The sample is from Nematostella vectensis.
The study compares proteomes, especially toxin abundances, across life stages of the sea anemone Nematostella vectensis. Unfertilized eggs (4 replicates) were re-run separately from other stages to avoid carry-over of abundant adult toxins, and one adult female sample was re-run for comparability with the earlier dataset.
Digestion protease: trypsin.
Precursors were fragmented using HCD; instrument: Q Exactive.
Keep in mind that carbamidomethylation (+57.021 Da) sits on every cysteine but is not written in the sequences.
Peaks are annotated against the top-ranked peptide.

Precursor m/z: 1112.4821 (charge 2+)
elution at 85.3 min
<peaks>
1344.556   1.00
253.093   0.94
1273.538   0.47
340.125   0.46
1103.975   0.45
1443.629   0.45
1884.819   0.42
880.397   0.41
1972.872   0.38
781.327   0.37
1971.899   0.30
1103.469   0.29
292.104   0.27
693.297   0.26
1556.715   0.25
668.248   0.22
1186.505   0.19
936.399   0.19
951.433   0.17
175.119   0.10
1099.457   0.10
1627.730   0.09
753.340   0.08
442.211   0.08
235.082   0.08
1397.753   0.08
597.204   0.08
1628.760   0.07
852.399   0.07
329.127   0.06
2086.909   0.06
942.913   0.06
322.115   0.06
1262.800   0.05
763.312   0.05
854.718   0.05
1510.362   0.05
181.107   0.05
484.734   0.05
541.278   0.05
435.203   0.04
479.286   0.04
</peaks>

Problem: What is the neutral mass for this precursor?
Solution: It comes to 2222.950 Da, via (m/z − 1.00728) × 2.

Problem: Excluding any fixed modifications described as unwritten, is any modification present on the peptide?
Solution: No, there is none to report.

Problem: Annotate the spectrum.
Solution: 175.119 is y1 | 235.082 is b2-H2O | 253.093 is b2 | 322.115 is b3-H2O | 329.127 is PCA internal | 340.125 is b3 | 435.203 is y3 | 442.211 is PCAL internal | 541.278 is PCALV internal | 597.204 is b5 | 668.248 is b6 | 693.297 is y6 | 763.312 is b7-H2O | 781.327 is b7 | 852.399 is a8 | 880.397 is b8 | 936.399 is y8 | 942.913 is y17^2 | 951.433 is b9 | 1099.457 is y9 | 1103.469 is p-H2O^2 | 1103.975 is p-NH3^2 | 1186.505 is y10 | 1273.538 is y11 | 1344.556 is y12 | 1443.629 is y13 | 1556.715 is y14 | 1627.730 is y15 | 1884.819 is y17 | 1971.899 is y18 | 2086.909 is y19

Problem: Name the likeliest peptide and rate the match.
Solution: HDSPCALVASSYGWSGNMER [almost certain]

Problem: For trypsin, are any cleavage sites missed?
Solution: Count: 0.